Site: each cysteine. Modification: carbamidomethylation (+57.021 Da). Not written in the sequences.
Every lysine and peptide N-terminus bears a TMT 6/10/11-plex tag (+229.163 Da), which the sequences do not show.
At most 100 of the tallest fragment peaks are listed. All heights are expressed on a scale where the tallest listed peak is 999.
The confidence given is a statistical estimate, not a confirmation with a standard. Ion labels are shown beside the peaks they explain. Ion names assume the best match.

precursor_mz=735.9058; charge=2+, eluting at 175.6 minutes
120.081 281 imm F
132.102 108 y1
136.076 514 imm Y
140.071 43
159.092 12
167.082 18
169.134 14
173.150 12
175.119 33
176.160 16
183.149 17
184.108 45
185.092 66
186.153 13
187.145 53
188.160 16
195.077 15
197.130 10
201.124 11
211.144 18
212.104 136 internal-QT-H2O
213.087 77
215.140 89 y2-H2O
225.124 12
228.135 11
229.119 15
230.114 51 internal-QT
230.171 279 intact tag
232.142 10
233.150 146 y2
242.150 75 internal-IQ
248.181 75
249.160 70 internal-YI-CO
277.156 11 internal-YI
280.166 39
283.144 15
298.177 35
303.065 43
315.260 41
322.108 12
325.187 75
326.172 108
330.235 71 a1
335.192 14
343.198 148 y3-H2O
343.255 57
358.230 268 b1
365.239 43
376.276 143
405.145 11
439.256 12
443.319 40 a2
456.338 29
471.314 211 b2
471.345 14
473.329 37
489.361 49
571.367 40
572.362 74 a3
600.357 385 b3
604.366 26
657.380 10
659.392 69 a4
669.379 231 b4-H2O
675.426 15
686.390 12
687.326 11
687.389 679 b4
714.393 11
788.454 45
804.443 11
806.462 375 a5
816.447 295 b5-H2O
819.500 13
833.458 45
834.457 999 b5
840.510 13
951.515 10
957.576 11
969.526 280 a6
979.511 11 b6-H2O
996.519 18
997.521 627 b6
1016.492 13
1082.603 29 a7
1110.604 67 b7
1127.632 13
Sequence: QLESFYIQTL (99%)
Modifications: only the fixed ones
Share of listed intensity explained: 80%
Cleavages seen: 9 of 9
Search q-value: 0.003
Species: Homo sapiens
Cleavage: one end was not made by the enzyme
Residues the ladder does not order: none

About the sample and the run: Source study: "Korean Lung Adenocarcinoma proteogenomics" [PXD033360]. Organism: Homo sapiens. Sample conditions: material: lung tissue; clinical group: never-smoker lung adenocarcinoma without EGFR or ALK alteration; extract: tryptic peptides, high-pH reversed-phase fraction, global proteome; fraction: 23. Protease: trypsin. Tandem mass spectra were obtained on Q Exactive by means of HCD fragmentation.